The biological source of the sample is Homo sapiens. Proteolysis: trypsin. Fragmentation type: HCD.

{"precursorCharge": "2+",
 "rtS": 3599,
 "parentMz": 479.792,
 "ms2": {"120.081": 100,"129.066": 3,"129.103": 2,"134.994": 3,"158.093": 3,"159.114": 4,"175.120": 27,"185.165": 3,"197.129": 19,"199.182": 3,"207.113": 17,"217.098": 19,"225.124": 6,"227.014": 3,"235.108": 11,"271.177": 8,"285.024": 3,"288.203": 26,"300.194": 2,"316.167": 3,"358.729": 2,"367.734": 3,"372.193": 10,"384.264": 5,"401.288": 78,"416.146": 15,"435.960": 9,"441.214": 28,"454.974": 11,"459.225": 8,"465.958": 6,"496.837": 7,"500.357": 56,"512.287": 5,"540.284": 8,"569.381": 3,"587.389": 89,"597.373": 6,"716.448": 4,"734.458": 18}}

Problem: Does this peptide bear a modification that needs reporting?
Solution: Yes, the following: cyclisation to pyroglutamate on the N-terminus.

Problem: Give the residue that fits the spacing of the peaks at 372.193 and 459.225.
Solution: gap=87.032; residue=serine (S); residue mass=87.032

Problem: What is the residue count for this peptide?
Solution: 8 amino acid residues.

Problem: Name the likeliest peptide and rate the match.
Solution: (-17.03)-QIFSVILR (prob. 99%)

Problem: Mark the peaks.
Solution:
y1: 175.120
y2: 288.203
y3: 401.288
y4: 500.357
y5: 587.389
y6: 734.458
y6++: 367.734
b2: 225.124
b3: 372.193
b4: 459.225
y1-NH3: 158.093
y2-NH3: 271.177
y3-NH3: 384.264
y5-H2O: 569.381
y6-H2O: 716.448
y6-H2O++: 358.729
b2-H2O: 207.113
b4-H2O: 441.214
b5-H2O: 540.284
a2: 197.129
FS-H2O internal: 217.098
FS internal: 235.108
SVI internal: 300.194
immonium F: 120.081

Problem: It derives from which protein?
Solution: DNA-directed RNA polymerase III subunit RPC1 (POLR3A, O14802), residues 599 to 606.